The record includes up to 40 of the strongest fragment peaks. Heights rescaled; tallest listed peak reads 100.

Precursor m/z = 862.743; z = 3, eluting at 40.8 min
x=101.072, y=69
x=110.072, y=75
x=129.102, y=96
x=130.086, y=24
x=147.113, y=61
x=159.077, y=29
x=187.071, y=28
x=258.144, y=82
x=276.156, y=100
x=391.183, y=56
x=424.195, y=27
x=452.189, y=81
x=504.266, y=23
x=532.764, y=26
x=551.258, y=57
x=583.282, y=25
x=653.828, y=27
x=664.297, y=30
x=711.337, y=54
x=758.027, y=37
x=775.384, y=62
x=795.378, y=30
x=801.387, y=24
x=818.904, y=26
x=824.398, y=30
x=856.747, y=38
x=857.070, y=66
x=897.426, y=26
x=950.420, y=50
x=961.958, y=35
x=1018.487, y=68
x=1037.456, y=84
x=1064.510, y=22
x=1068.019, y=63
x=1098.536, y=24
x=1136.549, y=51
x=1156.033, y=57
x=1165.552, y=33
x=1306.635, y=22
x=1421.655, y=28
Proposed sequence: DAQHVLERDLEDKSSAQC(cam)IDEK, confident
Theoretical neutral mass: 2585.2028 Da; Bonds covered: 16 of 21; Protein's organism: Homo sapiens; Observed mass: 2585.207 Da
Peak assignments:
x=101.072, y=69, label=immonium Q
x=110.072, y=75, label=immonium H
x=129.102, y=96, label=y1-H2O+
x=130.086, y=24, label=y1-NH3+
x=147.113, y=61, label=y1+
x=159.077, y=29, label=a2+
x=187.071, y=28, label=b2+
x=258.144, y=82, label=y2-H2O+
x=276.156, y=100, label=y2+
x=391.183, y=56, label=y3+
x=424.195, y=27, label=a4+
x=452.189, y=81, label=b4+
x=504.266, y=23, label=y4+
x=532.764, y=26, label=b9++
x=551.258, y=57, label=b5+
x=583.282, y=25, label=y10++
x=653.828, y=27, label=b11++
x=664.297, y=30, label=y5+
x=711.337, y=54, label=b12++
x=758.027, y=37, label=?
x=775.384, y=62, label=b13++
x=795.378, y=30, label=?
x=801.387, y=24, label=?
x=818.904, y=26, label=b14++
x=824.398, y=30, label=y21+++
x=856.747, y=38, label=?
x=857.070, y=66, label=prec-NH3+++
x=897.426, y=26, label=y15++
x=950.420, y=50, label=y8+
x=961.958, y=35, label=b17++
x=1018.487, y=68, label=y17++
x=1037.456, y=84, label=y9+
x=1064.510, y=22, label=b9+
x=1068.019, y=63, label=y18++
x=1098.536, y=24, label=?
x=1136.549, y=51, label=y19++
x=1156.033, y=57, label=b20++
x=1165.552, y=33, label=y10+
x=1306.635, y=22, label=b11+
x=1421.655, y=28, label=b12+

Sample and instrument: The biological material was derived from Homo sapiens. Sample details: material: ejaculated spermatozoa. Digestion protease: trypsin. Fragmentation by HCD.